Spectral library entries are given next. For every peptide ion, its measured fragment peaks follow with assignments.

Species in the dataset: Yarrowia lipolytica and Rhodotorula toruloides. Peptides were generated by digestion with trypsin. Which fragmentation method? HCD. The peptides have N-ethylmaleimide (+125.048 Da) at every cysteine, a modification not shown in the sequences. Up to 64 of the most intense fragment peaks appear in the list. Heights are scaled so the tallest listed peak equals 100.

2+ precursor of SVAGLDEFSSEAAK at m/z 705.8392
110.071,5
120.080,9 immonium F
136.075,10
143.118,7
147.113,8 y1
159.091,5
159.113,74 a2
175.091,5
175.119,8
178.313,8
187.107,40 b2
242.147,5
258.145,16 b3
289.189,7 y3
297.157,7 b4-H2O
315.168,13 b4
329.183,9
336.382,5
357.176,12 AGLD internal
400.255,6 a5
418.229,6 y4
428.251,5 b5
442.252,7
446.198,5
483.211,6 y9-H2O^2
499.235,6
500.238,23
505.262,7 y5
517.244,12
518.248,22
576.280,6
577.285,6
592.296,23 y6
603.340,16
603.777,5
606.345,6
612.792,28 y12^2
613.321,30
623.984,7
631.332,32
641.399,15
647.303,9
652.296,6
670.341,6
687.334,7
688.354,13
696.329,35
723.346,7
739.367,33 y7
760.401,5
835.402,6
868.406,32 y8
909.433,6
910.424,9
946.470,5
947.459,10
983.436,100 y9
1078.501,12 y10-H2O
1096.525,21 y10
1152.554,9
1153.540,69 y11
1206.569,6 y12-H2O
1207.554,7 y12-NH3
1224.578,91 y12
Estimated confidence: very high

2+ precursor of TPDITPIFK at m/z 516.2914
110.070,8
120.080,8 immonium F
129.101,13 y1-H2O
130.085,6 y1-NH3
147.112,12 y1
159.091,3
171.112,16 a2
173.128,2
178.320,5
185.128,2
199.107,13 b2
201.123,11 DI-CO internal
213.086,9 PD internal
229.117,2 DI internal
234.123,2
254.149,4
272.160,6
294.180,10 y2
314.134,10 b3
326.171,2 PDI internal
332.217,4
339.238,3
357.249,4
359.265,2
367.233,7
385.244,4
399.224,3 a4
409.207,3 b4-H2O
427.218,8 b4
456.762,2 y8-H2O^2
465.768,100 y8^2
476.235,2
498.329,2
504.318,18 y4
507.286,8 precursor-H2O^2
528.265,4 b5
540.288,4
555.270,2
570.265,2
587.367,4
605.365,20 y5
616.319,2
620.572,4
620.826,2
658.413,4
663.989,2
668.336,2
700.861,2
707.675,3
708.002,2
718.448,16 y6
738.402,4 b7
740.025,7
740.362,5
749.389,3
760.879,4
765.386,3
770.376,3
833.476,48 y7
834.422,3
854.415,2
885.469,2 b8
930.528,11 y8
951.464,3
Estimated confidence: very high

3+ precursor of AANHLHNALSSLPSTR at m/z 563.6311
110.069,8 immonium H
129.100,16
136.074,15
147.111,19
159.074,9
175.117,8 y1
230.626,13 y4^2
248.157,53
249.157,10
302.642,11
322.664,10 b6^2
325.636,11
334.640,10
369.183,9
377.193,8
379.684,48 b7^2
399.147,9
401.205,17
404.247,10
415.202,73 b8^2
417.158,8
434.219,21
457.746,10 y9-NH3^2
460.246,68 y4
464.240,8
471.744,19 b9^2
475.282,22
506.253,9 b10-H2O^2
515.263,8 b10^2
540.763,13
545.251,100
549.768,15 b11-H2O^2
558.771,9 b11^2
590.307,59
593.801,8
594.296,11
606.304,8 b12-H2O^2
634.269,11
644.319,11 b6
650.261,10
652.279,32
660.359,21 y6
668.273,28
721.346,30
737.347,19
744.377,8
747.388,61 y7
748.378,8
765.362,14
781.352,11
792.383,20
808.376,12
829.393,12 b8
849.422,17
859.406,8
860.471,18 y8
880.385,17
896.379,12
907.406,40
910.421,9
911.422,15
923.398,21
967.421,10
1012.477,11 b10-NH3
Estimated confidence: very high

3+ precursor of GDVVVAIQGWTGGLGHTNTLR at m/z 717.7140
120.080,14
136.075,12
178.325,13
185.163,13
199.143,13
213.158,15
215.138,32
237.122,63
243.133,20
265.117,71
272.123,45 b3
324.189,13
328.165,12
342.201,12
343.195,12 a4
371.191,35 b4
378.201,82
390.733,12
470.266,31 b5
477.269,30
505.321,14
513.280,11 y10^2
541.299,23 b6
561.801,14
563.799,17 y11^2
576.338,16
656.842,11 y12^2
685.352,60 y13^2
740.373,21 y14-H2O^2
740.867,48 y14-NH3^2
748.866,17
749.378,58 y14^2
759.387,92
781.440,12
798.415,22 y7
805.920,64 y15^2
813.385,35
816.904,17
832.424,13 y16-H2O^2
841.441,100 y16^2
848.903,93
858.453,53
869.438,10
869.767,21
873.447,13 b18-NH3^2
881.964,10 b18^2
882.951,13
890.975,92 y17^2
905.444,48
922.977,14
929.918,10
939.431,14
940.503,25 y18^2
954.980,41
957.522,96
961.513,13
1025.546,28 b10
1029.495,11
1056.592,51
1122.594,41
1126.594,38 b11
1169.677,26
1170.673,32
1369.691,20 y13
Estimated confidence: very high

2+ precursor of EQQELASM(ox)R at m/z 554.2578
128.107,11
129.065,17
173.127,38
175.118,24 y1
178.310,7
178.325,16
201.123,28
212.101,10
214.051,10
240.097,44 b2-H2O
241.080,7 b2-NH3
247.072,6
249.089,16
258.108,42 b2
276.100,15
290.143,11
368.155,41 b3-H2O
371.188,9
404.188,34
406.963,8
409.185,59 y3
416.223,24 y4-CH4SO
416.703,17 y7-H2O^2
421.710,15
436.189,14
445.195,20
453.707,78
460.816,8
463.229,8
472.236,15
475.908,18
477.228,8
480.164,8
480.223,88 y4
495.227,14
495.720,24
497.199,31 b4-H2O
504.233,94
509.225,8
512.760,20
517.272,34
521.766,20
529.311,24 y5-CH4SO
544.763,25
545.252,17 precursor-H2O^2
593.306,58 y5
631.315,66
658.352,17 y6-CH4SO
705.381,12
722.349,48 y6
741.363,9
742.344,14
759.373,100
786.406,29 y7-CH4SO
807.412,11
807.901,34
833.384,11 y7-NH3
842.408,37
850.407,59 y7
891.480,10
906.408,73
943.478,9
1007.469,17
1018.438,15
Estimated confidence: very high

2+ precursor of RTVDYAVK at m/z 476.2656
119.063,1
129.102,25 y1-H2O
130.086,24 y1-NH3
136.075,7 immonium Y
147.112,49 y1
157.108,2
178.310,1
178.327,1
212.932,1
228.170,3 y2-H2O
235.107,2 YA internal
246.181,20 y2
317.217,3 y3
318.161,1 b5^2
353.679,6 b6^2
357.223,1 b3
397.533,2
400.265,2
415.936,1
446.742,3
454.248,3
455.223,3 b4-NH3
460.269,1
467.260,5 precursor-H2O^2
467.753,8 precursor-NH3^2
472.251,54 b4
480.281,25 y4
480.360,1
548.277,1
595.312,1 y5
618.286,2 b5-NH3
635.191,1
635.313,33 b5
678.355,15 a6
689.324,4 b6-NH3
694.377,1 y6
706.351,100 b6
760.395,1
777.423,37 a7
787.413,1 b7-H2O
788.394,2 b7-NH3
795.425,3 y7
805.418,64 b7
805.600,1
822.443,3
823.429,3
892.475,2
Estimated confidence: very high